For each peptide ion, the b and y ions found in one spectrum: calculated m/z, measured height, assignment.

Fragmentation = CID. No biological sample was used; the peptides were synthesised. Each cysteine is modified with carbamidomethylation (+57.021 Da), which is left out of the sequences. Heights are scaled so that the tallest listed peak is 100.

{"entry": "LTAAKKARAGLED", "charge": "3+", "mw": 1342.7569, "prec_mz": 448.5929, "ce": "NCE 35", "mzs": [605.867, 565.320, 615.844, 541.346, 215.139, 529.801, 134.045, 430.235, 485.308, 420.774, 494.283, 731.368], "intensities": [100.00, 86.52, 70.80, 26.98, 11.24, 10.11, 5.62, 3.37, 3.37, 2.25, 2.25, 1.12], "annotation": ["b12++", "y11++", "y12++", "b11++", "b2+", "y10++", "y1+", "y8++", "b5+", "b8++", "y9++", "y7+"]}

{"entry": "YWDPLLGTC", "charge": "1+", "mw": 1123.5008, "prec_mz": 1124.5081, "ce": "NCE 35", "mzs": [788.398, 946.467, 660.339, 845.419, 775.365, 675.314, 450.202, 465.177, 961.445], "intensities": [100.00, 73.00, 68.99, 31.01, 23.00, 12.00, 3.00, 3.00, 1.00], "annotation": ["b6+", "b8+", "y6+", "b7+", "y7+", "b5+", "y4+", "b3+", "y8+"]}

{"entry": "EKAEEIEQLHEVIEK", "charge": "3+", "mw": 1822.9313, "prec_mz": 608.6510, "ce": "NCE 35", "mzs": [783.904, 683.864, 748.386, 619.343, 562.801, 754.409, 377.708, 839.420, 617.350, 498.280, 258.145, 488.308, 774.899, 867.493, 244.658, 276.155, 389.239, 434.250, 700.351, 995.552, 479.230, 587.267, 718.357], "intensities": [100.00, 25.00, 23.61, 22.22, 12.50, 12.50, 8.33, 8.33, 6.95, 5.55, 4.17, 4.17, 4.17, 4.17, 2.78, 2.78, 2.78, 2.78, 2.78, 2.78, 1.39, 1.39, 1.39], "annotation": ["y13++", "y11++", "y12++", "y10++", "y9++", "y6+", "y6++", "b14++", "y5+", "y8++", "b2+", "y4+", "b13++", "y7+", "y4++", "y2+", "y3+", "y7++", "b6+", "y8+", "b8++", "b5+", "b12++"]}

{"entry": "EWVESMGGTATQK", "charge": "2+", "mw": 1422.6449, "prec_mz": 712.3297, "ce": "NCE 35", "mzs": [662.347, 880.419, 1009.462, 793.387, 605.325, 397.197, 1108.530, 376.219, 447.256, 554.769, 762.313, 316.129, 548.304, 544.240, 415.198, 1277.547, 631.272, 819.334, 977.403, 1048.440, 1149.488, 505.235, 275.171, 647.808, 876.356], "intensities": [100.00, 71.00, 60.01, 36.01, 30.00, 29.00, 29.00, 21.00, 18.01, 14.00, 14.00, 12.00, 11.00, 9.00, 8.00, 8.00, 7.00, 7.00, 6.00, 6.00, 6.00, 5.00, 4.00, 3.00, 3.00], "annotation": ["y7+", "y9+", "y10+", "y8+", "y6+", "y8++", "y11+", "y3+", "y4+", "y11++", "b6+", "b2+", "y5+", "b4+", "b3+", "b12+", "b5+", "b7+", "b9+", "b10+", "b11+", "y10++", "y2+", "y12++", "b8+"]}

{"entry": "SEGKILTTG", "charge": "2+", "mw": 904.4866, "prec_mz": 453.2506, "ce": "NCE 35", "mzs": [689.419, 217.082, 628.366, 729.414, 415.735, 278.135, 177.087, 402.198, 515.282, 391.219, 504.303, 632.398, 274.103, 365.211, 409.735], "intensities": [100.00, 40.99, 28.00, 25.00, 23.00, 15.00, 13.00, 6.00, 5.00, 4.00, 4.00, 2.00, 1.00, 1.00, 1.00], "annotation": ["y7+", "b2+", "b6+", "b7+", "b8++", "y3+", "y2+", "b4+", "b5+", "y4+", "y5+", "y6+", "b3+", "b7++", "y8++"]}

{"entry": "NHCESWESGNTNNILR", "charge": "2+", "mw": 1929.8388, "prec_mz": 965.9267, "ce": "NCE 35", "mzs": [988.517, 901.485, 1117.560, 943.336, 1679.744, 1390.671, 908.905, 1303.639, 1519.714, 814.294, 730.421, 1030.368, 629.373, 541.182, 1756.734, 559.283, 844.464, 412.140, 515.330, 628.214, 840.376, 1201.433, 1643.650, 401.287, 544.199, 1087.390, 288.203, 1530.566, 1302.480, 822.329, 1416.523, 451.246, 652.323], "intensities": [100.00, 83.98, 58.01, 52.00, 50.98, 49.00, 46.00, 37.01, 25.00, 18.01, 17.00, 17.00, 16.00, 15.00, 13.00, 11.00, 11.00, 9.00, 9.00, 9.00, 9.00, 9.00, 8.00, 7.00, 6.00, 6.00, 5.00, 5.00, 4.00, 3.00, 3.00, 1.00, 1.00], "annotation": ["y9+", "y8+", "y10+", "b7+", "y14+", "y12+", "y15++", "y11+", "y13+", "b6+", "y6+", "b8+", "y5+", "b4+", "b15+", "y10++", "y7+", "b3+", "y4+", "b5+", "y14++", "b10+", "b14+", "y3+", "b9++", "b9+", "y2+", "b13+", "b11+", "b14++", "b12+", "y8++", "y11++"]}

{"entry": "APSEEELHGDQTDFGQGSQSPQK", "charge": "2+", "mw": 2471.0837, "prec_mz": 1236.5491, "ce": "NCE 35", "mzs": [1063.517, 1579.698, 1409.582, 1065.448, 893.400, 1152.504, 1716.757, 916.448, 1407.650, 1178.544, 1556.650, 731.368, 1193.507, 674.347, 1279.591, 1522.677, 1201.031, 1741.730, 372.224, 1108.988, 950.421, 1829.841, 459.256, 859.427, 756.341, 1044.467, 1294.555, 643.257, 1163.496, 1613.671, 1798.751, 899.879, 979.946, 1099.467, 514.214, 587.315, 915.424, 1050.941, 1885.783, 1958.884, 1007.425], "intensities": [100.00, 75.98, 66.02, 47.00, 45.00, 41.99, 36.01, 28.00, 27.00, 21.00, 18.99, 16.00, 15.00, 14.00, 14.00, 14.00, 13.00, 13.00, 11.00, 11.00, 10.00, 10.00, 8.00, 8.00, 7.00, 7.00, 7.00, 6.00, 6.00, 6.00, 6.00, 5.00, 4.00, 3.00, 2.00, 2.00, 2.00, 2.00, 2.00, 2.00, 1.00], "annotation": ["y10+", "y15+", "b13+", "b10+", "b8+", "y21++", "y16+", "y9+", "y13+", "y11+", "b14+", "y7+", "b11+", "y6+", "y12+", "y14+", "y22++", "b16+", "y3+", "y20++", "b9+", "y17+", "y4+", "y8+", "b7+", "y19++", "b12+", "b6+", "b22++", "b15+", "b17+", "b17++", "y18++", "b21++", "b5+", "y5+", "y17++", "b20++", "b18+", "y18+", "b19++"]}

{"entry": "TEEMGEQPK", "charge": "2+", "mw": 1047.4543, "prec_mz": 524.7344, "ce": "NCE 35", "mzs": [818.371, 231.098, 558.288, 689.329, 244.166, 805.303, 360.140, 491.181, 372.224, 677.245, 501.267, 409.689, 902.356, 474.211, 548.202], "intensities": [100.00, 48.46, 45.36, 36.08, 34.01, 32.98, 24.74, 16.49, 13.40, 11.34, 6.19, 4.12, 3.09, 2.06, 1.03], "annotation": ["y7+", "b2+", "y5+", "y6+", "y2+", "b7+", "b3+", "b4+", "y3+", "b6+", "y4+", "y7++", "b8+", "y8++", "b5+"]}

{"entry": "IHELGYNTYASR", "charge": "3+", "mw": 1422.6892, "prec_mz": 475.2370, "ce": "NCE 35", "mzs": [333.188, 464.730, 546.261, 496.251, 466.217, 713.362, 262.151, 414.206, 581.780, 597.299, 251.150, 827.405, 248.629, 299.153, 356.175, 357.184, 550.298, 522.759, 928.452, 380.193, 493.277, 175.119, 247.142, 437.706, 711.342, 625.296], "intensities": [100.00, 69.82, 69.82, 60.30, 44.43, 26.98, 23.80, 23.80, 20.63, 20.63, 19.04, 17.46, 11.11, 11.11, 9.52, 9.52, 9.52, 6.35, 6.35, 4.76, 4.76, 3.17, 3.17, 3.17, 3.17, 1.59], "annotation": ["y3+", "b8++", "b9++", "y4+", "y8++", "b6+", "y2+", "b7++", "b10++", "y5+", "b2+", "b7+", "y4++", "y5++", "y6++", "b6++", "b5+", "y9++", "b8+", "b3+", "b4+", "y1+", "b4++", "y7++", "y6+", "b11++"]}

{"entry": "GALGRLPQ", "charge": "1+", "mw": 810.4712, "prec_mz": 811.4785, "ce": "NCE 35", "mzs": [455.272, 568.357, 683.420, 665.409, 244.129, 357.213, 570.336, 299.171, 242.150, 513.314, 754.457], "intensities": [100.00, 48.00, 43.99, 21.00, 11.00, 6.00, 5.00, 4.00, 3.00, 3.00, 2.00], "annotation": ["b5+", "b6+", "y6+", "b7+", "y2+", "y3+", "y5+", "b4+", "b3+", "y4+", "y7+"]}

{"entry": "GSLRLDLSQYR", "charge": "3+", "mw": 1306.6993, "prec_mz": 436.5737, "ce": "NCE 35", "mzs": [553.273, 378.224, 466.241, 582.330, 421.740, 338.182, 277.140, 642.357, 755.441, 414.246, 333.682, 525.788, 321.682, 666.357, 485.769, 527.330, 145.061, 233.624, 567.301, 264.169, 391.196, 625.846, 842.473, 175.119, 207.627, 781.384, 258.145, 447.738, 894.468], "intensities": [100.00, 74.02, 72.02, 66.02, 58.98, 40.99, 31.01, 30.00, 28.00, 25.00, 23.00, 22.00, 15.00, 13.00, 12.00, 11.00, 7.00, 6.00, 5.00, 4.00, 4.00, 3.00, 3.00, 2.00, 2.00, 2.00, 1.00, 1.00, 1.00], "annotation": ["y4+", "b7++", "y3+", "y9++", "b8++", "y2+", "y4++", "b6+", "b7+", "b4+", "y5++", "y8++", "b6++", "y5+", "b9++", "b5+", "b2+", "y3++", "b10++", "b5++", "y6++", "y10++", "b8+", "y1+", "b4++", "y6+", "b3+", "y7++", "y7+"]}